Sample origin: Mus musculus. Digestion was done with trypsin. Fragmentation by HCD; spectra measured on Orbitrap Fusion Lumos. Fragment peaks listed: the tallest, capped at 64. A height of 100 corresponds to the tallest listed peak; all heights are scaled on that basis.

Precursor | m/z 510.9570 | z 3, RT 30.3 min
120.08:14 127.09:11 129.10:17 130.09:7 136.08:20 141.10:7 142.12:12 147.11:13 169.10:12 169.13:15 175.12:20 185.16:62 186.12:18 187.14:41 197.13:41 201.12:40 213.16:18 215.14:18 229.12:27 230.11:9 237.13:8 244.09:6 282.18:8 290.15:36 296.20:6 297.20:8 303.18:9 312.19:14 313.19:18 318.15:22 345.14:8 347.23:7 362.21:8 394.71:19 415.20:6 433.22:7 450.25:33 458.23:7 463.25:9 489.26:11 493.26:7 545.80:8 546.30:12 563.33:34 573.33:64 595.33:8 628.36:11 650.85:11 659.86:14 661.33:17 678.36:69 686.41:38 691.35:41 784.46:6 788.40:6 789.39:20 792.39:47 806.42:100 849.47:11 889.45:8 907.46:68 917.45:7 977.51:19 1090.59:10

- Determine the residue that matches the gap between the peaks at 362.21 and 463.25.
  Here the gap is 101.04, a match for threonine (T) with its residue mass of 101.05.

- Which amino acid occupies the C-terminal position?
  Lysine (K).

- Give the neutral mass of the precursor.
  Subtract 1.00728 from the m/z and multiply the result by 3: 1529.849 Da.

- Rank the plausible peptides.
  LVEVIK(cam)TPMTSQK 0.90

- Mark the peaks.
  m/z 185.16: a2
m/z 792.39: y7
m/z 691.35: y6
m/z 977.51: y8
m/z 213.16: b2
m/z 129.10: y1-18
m/z 659.86: y11^2+
m/z 147.11: y1
m/z 489.26: y8^2+
m/z 650.85: y11-18^2+
m/z 1090.59: y9
m/z 463.25: y4
m/z 362.21: y3
m/z 545.80: y9^2+
m/z 595.33: y10^2+
m/z 130.09: y1-17